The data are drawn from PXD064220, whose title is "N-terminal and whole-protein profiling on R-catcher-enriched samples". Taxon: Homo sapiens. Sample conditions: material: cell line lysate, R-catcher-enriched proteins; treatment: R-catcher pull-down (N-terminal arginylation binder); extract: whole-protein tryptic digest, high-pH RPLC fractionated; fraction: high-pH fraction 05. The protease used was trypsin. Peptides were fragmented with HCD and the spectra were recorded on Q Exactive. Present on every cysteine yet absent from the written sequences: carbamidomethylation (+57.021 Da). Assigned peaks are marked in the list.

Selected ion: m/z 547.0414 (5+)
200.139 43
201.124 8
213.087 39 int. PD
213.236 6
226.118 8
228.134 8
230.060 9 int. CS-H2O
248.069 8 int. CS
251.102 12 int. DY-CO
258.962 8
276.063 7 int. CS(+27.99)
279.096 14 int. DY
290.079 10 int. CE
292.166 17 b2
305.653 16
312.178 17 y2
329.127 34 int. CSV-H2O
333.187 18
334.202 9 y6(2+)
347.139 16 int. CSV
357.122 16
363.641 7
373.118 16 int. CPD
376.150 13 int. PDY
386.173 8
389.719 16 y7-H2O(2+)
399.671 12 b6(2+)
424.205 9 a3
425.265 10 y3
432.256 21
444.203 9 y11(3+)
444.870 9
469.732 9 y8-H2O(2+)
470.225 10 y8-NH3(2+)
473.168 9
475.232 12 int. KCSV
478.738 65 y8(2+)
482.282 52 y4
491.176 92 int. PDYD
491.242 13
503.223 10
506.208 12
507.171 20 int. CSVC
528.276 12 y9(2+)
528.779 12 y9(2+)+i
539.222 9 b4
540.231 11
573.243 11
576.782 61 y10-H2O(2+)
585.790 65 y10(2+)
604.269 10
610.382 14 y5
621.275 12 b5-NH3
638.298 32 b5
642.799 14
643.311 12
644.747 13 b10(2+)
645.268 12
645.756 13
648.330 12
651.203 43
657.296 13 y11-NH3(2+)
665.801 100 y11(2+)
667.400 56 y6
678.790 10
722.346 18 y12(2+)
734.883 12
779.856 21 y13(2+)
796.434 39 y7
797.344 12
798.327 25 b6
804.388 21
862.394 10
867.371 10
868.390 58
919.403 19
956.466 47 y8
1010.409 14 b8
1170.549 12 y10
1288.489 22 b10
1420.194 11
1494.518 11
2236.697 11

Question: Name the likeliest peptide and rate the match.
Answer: YKCSVCPDYDLCS(+27.99)VCEGKGLHR
Estimated confidence: 90%

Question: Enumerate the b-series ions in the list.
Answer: b2, b4, b5, b6, b8 and b10.

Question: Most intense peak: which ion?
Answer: Assignment for m/z 665.801: y11(2+), i.e. the last 11 residues (CSVCEGKGLHR), charge 2+.

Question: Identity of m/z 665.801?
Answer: The peak at m/z 665.801 belongs to y11(2+), i.e. the last 11 residues (CSVCEGKGLHR), charge 2+.